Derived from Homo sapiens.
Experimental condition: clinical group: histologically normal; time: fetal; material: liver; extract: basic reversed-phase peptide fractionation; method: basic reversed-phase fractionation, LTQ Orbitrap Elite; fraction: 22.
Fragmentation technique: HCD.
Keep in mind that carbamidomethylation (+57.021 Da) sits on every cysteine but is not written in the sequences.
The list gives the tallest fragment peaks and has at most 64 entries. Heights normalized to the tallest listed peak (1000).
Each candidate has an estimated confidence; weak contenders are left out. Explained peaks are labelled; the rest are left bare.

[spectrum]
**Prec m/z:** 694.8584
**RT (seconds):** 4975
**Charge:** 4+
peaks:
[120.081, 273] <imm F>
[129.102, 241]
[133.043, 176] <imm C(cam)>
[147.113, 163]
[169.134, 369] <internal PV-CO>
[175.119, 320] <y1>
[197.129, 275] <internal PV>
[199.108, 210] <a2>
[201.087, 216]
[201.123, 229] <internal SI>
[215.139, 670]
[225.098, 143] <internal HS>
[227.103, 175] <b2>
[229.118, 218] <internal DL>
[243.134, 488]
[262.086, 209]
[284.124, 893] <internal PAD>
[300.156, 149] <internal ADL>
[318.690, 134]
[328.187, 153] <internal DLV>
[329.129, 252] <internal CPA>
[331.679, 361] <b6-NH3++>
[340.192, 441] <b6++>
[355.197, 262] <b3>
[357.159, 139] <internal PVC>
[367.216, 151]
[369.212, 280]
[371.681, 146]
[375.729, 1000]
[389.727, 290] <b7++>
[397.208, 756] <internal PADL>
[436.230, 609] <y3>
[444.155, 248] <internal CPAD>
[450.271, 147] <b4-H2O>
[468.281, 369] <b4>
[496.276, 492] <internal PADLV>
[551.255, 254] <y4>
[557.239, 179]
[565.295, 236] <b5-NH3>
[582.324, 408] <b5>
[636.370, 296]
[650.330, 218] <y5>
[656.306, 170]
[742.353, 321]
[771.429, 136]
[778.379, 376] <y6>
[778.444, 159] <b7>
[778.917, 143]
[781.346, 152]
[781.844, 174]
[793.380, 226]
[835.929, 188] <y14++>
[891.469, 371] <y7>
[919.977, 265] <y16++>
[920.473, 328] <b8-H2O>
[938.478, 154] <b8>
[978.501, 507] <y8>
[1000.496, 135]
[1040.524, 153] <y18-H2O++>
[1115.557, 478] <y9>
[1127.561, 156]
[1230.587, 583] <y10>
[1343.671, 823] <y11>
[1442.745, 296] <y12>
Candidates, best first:
- PEKINPVCPADLVIDHSIQVDFNR [confident]
Modified residues: only the fixed ones
Molecular formula: C122H194N34O38S
Precursor mass error: +1.1 ppm
Share of listed intensity explained: 70%
Residues the ladder does not order: P1-E2, P9-A10, D11-L12, F22-N23